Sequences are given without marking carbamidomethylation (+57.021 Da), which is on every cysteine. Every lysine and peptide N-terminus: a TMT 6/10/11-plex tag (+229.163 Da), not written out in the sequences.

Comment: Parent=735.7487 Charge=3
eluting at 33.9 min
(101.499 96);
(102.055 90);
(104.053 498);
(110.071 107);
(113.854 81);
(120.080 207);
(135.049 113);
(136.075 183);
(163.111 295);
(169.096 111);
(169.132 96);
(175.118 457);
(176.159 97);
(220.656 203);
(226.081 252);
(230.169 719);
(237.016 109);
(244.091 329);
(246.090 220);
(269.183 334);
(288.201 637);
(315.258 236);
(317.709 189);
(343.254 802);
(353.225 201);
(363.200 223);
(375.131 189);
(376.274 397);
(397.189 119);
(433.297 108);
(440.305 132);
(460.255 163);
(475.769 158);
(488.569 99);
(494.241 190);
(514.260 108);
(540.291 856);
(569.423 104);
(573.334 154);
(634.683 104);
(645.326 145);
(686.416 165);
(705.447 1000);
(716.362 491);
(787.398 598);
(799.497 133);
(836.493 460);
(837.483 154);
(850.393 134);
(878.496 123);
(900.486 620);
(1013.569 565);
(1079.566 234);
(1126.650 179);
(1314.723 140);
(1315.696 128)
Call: IPPPAMNEIILAANQDIR (near certain, 99%)
Mods: only the fixed ones; Elemental formula: C95[13C]4H166N25[15N]O28S; Error: +2.4 ppm; Bond coverage: 12 of 17; Precursor neutral mass: 2204.224 Da
Interpreted peaks:
m/z 175.12: y1
m/z 288.20: y2
m/z 645.33: y5
m/z 716.36: y6
m/z 787.40: y7
m/z 900.49: y8
m/z 1013.57: y9
m/z 1126.65: y10
m/z 343.25: b1
m/z 440.31: b2
m/z 705.45: b5
m/z 836.49: b6
m/z 1079.57: b8
m/z 514.26: y4-NH3
m/z 315.26: a1
m/z 169.10: PA internal
m/z 226.08: NE-H2O internal
m/z 244.09: NE internal
m/z 246.09: MN internal
m/z 363.20: PPPA internal
m/z 375.13: MNE internal
m/z 397.19: PPAM internal
m/z 494.24: PPPAM internal
m/z 102.06: imm E
m/z 104.05: imm M
m/z 230.17: cleaved tag

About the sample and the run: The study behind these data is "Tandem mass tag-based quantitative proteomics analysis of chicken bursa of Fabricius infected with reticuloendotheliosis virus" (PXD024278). Taxonomy: Gallus gallus. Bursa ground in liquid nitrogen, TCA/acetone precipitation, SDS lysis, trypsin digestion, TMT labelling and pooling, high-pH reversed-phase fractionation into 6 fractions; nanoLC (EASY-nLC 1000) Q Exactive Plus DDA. Sample details: strain: specific-pathogen-free chicken; material: bursa of Fabricius; fraction: 5. The protease here was trypsin. Instrument and fragmentation method: Q Exactive Plus, HCD.